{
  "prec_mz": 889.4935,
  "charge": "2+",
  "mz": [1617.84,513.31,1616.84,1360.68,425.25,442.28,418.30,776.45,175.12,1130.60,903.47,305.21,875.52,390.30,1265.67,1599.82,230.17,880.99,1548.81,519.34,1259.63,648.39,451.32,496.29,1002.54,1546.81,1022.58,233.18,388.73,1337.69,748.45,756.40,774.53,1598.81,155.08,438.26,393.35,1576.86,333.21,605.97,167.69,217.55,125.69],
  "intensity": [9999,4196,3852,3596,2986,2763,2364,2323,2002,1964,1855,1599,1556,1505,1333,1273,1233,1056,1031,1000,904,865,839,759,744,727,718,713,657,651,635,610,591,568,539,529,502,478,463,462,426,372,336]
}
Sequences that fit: {"(+304.21)-LTEQVFNEAPGIR": "secure"}
PTMs: a TMTpro tag on the N-terminus | Monoisotopic mass: 1776.9695 Da | Share of listed intensity explained: 58% | Backbone bonds with an ion: 9 of 12 | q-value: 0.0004 | Source protein: Alanine aminotransferase 1 (Gpt, Q8QZR5) | Protein's organism: Mus musculus | Observed mass: 1776.972 Da | Order taken from the database: N7-E8, P10-I12
Assignments:
175.12	y1
442.28	y4
513.31	y5
756.40	y7
903.47	y8
1002.54	y9
1130.60	y10
1259.63	y11
1360.68	y12
418.30	b1
519.34	b2
648.39	b3
776.45	b4
875.52	b5
1022.58	b6
1265.67	b8
425.25	y4-NH3
496.29	y5-NH3
390.30	a1
748.45	a4
155.08	internal PG
305.21	whole tag

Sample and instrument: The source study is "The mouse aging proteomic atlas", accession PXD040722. Sample from Mus musculus. Peptides were generated by digestion with trypsin. Data acquired on Orbitrap Fusion Lumos.